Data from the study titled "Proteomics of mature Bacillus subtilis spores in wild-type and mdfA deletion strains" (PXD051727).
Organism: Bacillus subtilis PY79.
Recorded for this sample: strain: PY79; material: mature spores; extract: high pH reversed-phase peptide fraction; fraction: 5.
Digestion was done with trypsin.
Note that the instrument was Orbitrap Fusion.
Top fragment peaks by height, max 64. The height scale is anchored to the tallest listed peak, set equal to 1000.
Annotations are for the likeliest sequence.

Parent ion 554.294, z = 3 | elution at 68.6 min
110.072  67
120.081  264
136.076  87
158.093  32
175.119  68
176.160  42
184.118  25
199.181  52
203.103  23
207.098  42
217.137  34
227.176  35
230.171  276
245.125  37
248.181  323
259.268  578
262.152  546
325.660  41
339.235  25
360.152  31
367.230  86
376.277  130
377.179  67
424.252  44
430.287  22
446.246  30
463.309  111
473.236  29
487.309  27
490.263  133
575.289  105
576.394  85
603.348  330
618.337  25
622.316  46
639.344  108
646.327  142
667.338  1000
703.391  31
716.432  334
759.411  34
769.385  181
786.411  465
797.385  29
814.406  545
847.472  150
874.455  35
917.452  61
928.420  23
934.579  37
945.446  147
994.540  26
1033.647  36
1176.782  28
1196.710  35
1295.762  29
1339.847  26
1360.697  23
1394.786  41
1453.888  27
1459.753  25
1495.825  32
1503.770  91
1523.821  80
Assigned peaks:
175.119,y1
262.152,y2
377.179,y3
490.263,y4
603.348,y5
716.432,y6
847.472,y7
994.540,y8
367.230,b1
184.118,b1(2+)
424.252,b2
667.338,b4
814.406,b5
945.446,b6
158.093,y1-NH3
245.125,y2-NH3
360.152,y3-NH3
473.236,y4-NH3
325.660,b4-NH3(2+)
797.385,b5-NH3
928.420,b6-NH3
339.235,a1
639.344,a4
786.411,a5
917.452,a6
199.181,int IL-CO
227.176,int IL
110.072,imm(H)
120.081,imm(F)
230.171,tag ion
First choice: [+229.1629]-HGENFMILLDSR (99%)
Elemental formula: C70[13C]4H118N19[15N]O21S
Explained intensity: 66%
Backbone bonds with an ion: 10 of 11
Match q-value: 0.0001
Protein match: Small ribosomal subunit protein uS4 (rpsD, P21466)
Species: Bacillus subtilis
Apparently also in the isolation window: [+229.1629]-SEEALNYK[+229.1629]EILSK[+229.1629] (4+, m/z 553.58): y1 376.277, b2 446.246, y2 463.309, b3 575.289, y3 576.394, b4 646.327, b5 759.411